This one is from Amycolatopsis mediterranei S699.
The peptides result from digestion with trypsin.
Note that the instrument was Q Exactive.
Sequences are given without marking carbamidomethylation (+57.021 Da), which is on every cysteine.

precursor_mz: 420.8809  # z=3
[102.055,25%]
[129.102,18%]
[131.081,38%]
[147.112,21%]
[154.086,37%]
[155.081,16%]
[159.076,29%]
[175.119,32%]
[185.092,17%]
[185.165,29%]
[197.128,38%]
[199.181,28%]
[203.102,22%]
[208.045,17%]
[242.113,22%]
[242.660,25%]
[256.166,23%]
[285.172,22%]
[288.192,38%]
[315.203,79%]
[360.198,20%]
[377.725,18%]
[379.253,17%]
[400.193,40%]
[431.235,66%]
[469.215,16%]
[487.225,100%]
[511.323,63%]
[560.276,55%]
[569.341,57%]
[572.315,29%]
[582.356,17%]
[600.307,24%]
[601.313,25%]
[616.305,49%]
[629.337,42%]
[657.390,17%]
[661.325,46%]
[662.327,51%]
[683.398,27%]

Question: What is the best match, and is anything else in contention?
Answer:
  RQDSITEANAR | 99%

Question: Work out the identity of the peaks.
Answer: 102.055: imm(E), 175.119: y_1, 360.198: y_3, 400.193: b_3, 431.235: y_4, 469.215: b_4-H2O, 487.225: b_4, 560.276: y_5, 572.315: a_5, 600.307: b_5, 661.325: y_6

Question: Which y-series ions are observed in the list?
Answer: y1, y3, y4, y5 and y6.

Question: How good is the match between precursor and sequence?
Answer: Using the theoretical m/z of 420.8812, one obtains an error of -0.8 ppm.